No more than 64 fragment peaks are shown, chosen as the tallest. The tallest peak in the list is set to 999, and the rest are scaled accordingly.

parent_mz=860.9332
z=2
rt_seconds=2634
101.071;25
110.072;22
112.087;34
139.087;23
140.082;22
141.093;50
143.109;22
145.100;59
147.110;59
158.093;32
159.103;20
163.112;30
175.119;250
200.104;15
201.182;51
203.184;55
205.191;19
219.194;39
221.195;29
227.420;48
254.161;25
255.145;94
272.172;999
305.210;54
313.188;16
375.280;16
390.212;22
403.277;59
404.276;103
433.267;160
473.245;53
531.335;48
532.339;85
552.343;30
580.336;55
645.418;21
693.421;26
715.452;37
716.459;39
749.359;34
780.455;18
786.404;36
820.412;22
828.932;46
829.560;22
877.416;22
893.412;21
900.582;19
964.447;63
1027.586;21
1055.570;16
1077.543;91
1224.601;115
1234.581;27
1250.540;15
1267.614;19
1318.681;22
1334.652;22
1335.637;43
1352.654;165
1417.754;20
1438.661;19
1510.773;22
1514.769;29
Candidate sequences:
1. [iTRAQ8plex]-QFLSQFEM[Oxidation]QSR	99%
Modified residues: an iTRAQ 8-plex tag on the N-terminus and oxidation on M8 | Chemical formula: C68[13C]7H117N20[15N]O23S | Calculated monoisotopic mass: 1719.8557 Da | Precursor error: -2.2 ppm | Cleavages seen: 7 of 10 | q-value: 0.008 | Measured neutral mass: 1719.852 Da | Order not fixed by the main ion series: Q5-F6, E7-M8, Q9-S10
Fragment annotation:
175.119: y1+
433.267: b1+
1224.601: y10-CH4SO+
964.447: y8-CH4SO+
580.336: b2+
305.210: tag ion
473.245: y4-CH4SO+
828.932: p-CH4SO++
749.359: y6-CH4SO+
112.087: imm R-NH3
158.093: y1-NH3+
552.343: a2+
693.421: b3+
101.071: imm Q
877.416: y7-CH4SO+
390.212: y3+
1027.586: a6+
780.455: b4+
1055.570: b6+
Probably co-isolated: [iTRAQ8plex]-VQIALAQYSGDPR (2+), giving y2+ 272.172, b2+ 532.339, b3+ 645.418, b4+ 716.459, y8+ 893.412, b6+ 900.582

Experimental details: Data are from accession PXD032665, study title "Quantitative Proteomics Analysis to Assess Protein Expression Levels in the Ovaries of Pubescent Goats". The material is from Capra hircus. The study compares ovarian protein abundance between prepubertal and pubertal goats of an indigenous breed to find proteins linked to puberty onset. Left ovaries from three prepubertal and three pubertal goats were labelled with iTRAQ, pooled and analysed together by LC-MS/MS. The sample: strain: Anhui white goat; material: ovary; itraq mix: prepubertal and pubertal ovaries. Digestion protease: trypsin. Spectrometer: Q Exactive HF.